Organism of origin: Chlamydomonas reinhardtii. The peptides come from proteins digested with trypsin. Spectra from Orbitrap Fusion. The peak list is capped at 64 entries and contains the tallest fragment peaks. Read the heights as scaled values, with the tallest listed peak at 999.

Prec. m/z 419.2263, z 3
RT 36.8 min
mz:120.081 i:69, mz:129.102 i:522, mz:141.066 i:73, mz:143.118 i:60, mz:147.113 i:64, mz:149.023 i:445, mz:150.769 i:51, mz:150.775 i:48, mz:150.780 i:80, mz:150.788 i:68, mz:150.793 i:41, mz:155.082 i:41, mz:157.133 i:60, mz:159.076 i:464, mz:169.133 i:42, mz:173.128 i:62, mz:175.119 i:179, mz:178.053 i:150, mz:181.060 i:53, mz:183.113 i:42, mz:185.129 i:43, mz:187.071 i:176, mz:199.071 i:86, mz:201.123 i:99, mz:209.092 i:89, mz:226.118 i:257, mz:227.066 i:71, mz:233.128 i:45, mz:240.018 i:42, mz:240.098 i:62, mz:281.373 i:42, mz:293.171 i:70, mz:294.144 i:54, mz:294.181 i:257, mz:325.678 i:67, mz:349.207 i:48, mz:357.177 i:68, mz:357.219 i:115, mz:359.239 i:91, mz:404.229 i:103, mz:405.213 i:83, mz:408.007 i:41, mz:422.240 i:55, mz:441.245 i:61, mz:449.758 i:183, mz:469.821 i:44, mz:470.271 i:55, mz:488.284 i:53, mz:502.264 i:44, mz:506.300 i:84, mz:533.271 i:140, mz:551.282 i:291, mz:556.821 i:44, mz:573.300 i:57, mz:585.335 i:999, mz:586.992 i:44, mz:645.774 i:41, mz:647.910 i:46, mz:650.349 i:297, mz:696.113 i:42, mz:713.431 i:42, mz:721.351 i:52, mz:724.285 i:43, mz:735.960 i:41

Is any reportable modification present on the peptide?
No, there is none to report.

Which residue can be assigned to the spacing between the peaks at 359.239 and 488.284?
Gap of 129.045 observed, consistent with residue mass 129.043 for glutamate (E).

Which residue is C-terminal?
That is arginine (R).

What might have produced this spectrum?
EDLANKPEAIR
ID confidence: very strong, 99%

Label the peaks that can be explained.
y(1) at 175.119, b(2)-H2O at 227.066, y(5)++ at 293.171, y(6)++ at 357.219, y(3) at 359.239, y(8)-NH3++ at 441.245, y(8)++ at 449.758, y(4)-H2O at 470.271, y(4) at 488.284, y(9)++ at 506.300, y(5) at 585.335, y(6) at 713.431

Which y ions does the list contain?
y1, y3, y4, y5, y6, y8 and y9.

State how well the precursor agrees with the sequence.
Taking 419.2262 as the calculated m/z, the error equals +0.2 ppm.

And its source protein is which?
Polyprotein of EF-Ts, chloroplastic (PETs, A8J637), residues 687 to 697; number of other genes with the same peptide: 1.